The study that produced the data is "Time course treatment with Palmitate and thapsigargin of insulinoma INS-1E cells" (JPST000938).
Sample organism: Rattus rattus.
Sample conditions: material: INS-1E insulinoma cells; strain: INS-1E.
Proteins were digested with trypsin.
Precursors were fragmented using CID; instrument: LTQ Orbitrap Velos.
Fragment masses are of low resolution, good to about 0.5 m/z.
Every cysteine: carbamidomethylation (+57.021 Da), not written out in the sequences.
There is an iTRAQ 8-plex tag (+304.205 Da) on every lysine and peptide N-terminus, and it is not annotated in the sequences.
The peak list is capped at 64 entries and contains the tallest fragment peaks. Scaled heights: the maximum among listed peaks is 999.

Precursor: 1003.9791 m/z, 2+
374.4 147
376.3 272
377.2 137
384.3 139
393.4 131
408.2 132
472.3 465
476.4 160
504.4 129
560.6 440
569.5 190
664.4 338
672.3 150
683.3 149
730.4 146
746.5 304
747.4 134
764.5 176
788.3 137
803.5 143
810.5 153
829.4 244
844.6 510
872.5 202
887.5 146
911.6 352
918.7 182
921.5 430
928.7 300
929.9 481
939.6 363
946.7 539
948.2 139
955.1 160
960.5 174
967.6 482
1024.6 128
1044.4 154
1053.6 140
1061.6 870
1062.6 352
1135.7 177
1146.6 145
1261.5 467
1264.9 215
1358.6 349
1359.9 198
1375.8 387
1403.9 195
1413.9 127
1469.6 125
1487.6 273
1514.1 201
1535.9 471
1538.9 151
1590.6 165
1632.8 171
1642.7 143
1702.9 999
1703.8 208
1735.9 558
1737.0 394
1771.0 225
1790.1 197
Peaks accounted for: 472.3 is y(4) | 844.6 is y(8) | 1061.6 is y(10) +GC | 1261.5 is y(12) +TV | 1375.8 is y(13) +N | 376.3 is b(1) +A | 504.4 is b(2) +Q | 746.5 is b(4) +QN | 946.7 is b(6) +TV | 1535.9 is b(12) | 1735.9 is b(14) +AE | 384.3 is y(3)-NH3 | 569.5 is y(5)-H2O | 829.4 is b(5)-H2O | 928.7 is b(6)-H2O | 1146.6 is b(8)-NH3 | 476.4 is a(2) | 918.7 is a(6) | 1135.7 is a(8) | 747.4 is b(4) M+1 | 1062.6 is y(10) M+1 | 1737.0 is b(14) M+1
Call: AQQNTVGCGAEDAEPR (high)
Elemental formula: C73[13C]7H131N26[15N]O31S
Calculated monoisotopic mass: 2005.9430 Da
Backbone bonds with an ion: 8 of 15
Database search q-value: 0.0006